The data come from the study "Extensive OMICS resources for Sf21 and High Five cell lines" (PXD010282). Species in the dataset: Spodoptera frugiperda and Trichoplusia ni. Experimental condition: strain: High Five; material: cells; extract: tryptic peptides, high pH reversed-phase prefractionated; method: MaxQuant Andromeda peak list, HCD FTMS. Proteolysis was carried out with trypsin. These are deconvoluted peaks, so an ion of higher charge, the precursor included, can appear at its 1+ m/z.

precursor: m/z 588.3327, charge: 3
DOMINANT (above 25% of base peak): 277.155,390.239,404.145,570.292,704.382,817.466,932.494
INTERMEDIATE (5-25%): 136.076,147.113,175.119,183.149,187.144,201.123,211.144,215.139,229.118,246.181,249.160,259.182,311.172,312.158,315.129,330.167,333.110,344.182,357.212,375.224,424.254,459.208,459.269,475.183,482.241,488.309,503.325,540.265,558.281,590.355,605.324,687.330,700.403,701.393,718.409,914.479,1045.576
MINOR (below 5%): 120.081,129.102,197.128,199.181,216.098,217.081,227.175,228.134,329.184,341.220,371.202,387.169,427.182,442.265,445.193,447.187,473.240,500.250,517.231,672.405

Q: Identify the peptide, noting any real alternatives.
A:
1. IYLLNTLDLDTIEVK - 99%

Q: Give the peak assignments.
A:
147.11 → y1
246.18 → y2
375.22 → y3
488.31 → y4
704.38 → y6
817.47 → y7
932.49 → y8
1045.58 → y9
277.16 → b2
390.24 → b3
503.33 → b4
718.41 → b6
129.10 → y1-H2O
357.21 → y3-H2O
344.18 → y6-NH3²⁺
914.48 → y8-H2O
700.40 → b6-H2O
701.39 → b6-NH3
249.16 → a2
187.14 → int TL-CO
197.13 → int TL-H2O
199.18 → int LL-CO
201.12 → int LD-CO
215.14 → int TL
216.10 → int NT
217.08 → int DT
227.18 → int LL
228.13 → int LN
229.12 → int LD
311.17 → int LNT-H2O
312.16 → int TLD-H2O
329.18 → int LNT
330.17 → int TLD
341.22 → int LLN
442.27 → int LLNT
445.19 → int DLDT
459.21 → int DTIE
136.08 → immonium Y

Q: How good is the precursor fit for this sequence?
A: The computed m/z is 588.3327; the error is therefore -0.1 ppm.

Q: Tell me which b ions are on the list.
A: b2, b3, b4 and b6.

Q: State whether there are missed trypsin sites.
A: No site was missed.

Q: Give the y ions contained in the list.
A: y1, y2, y3, y4, y6, y7, y8 and y9.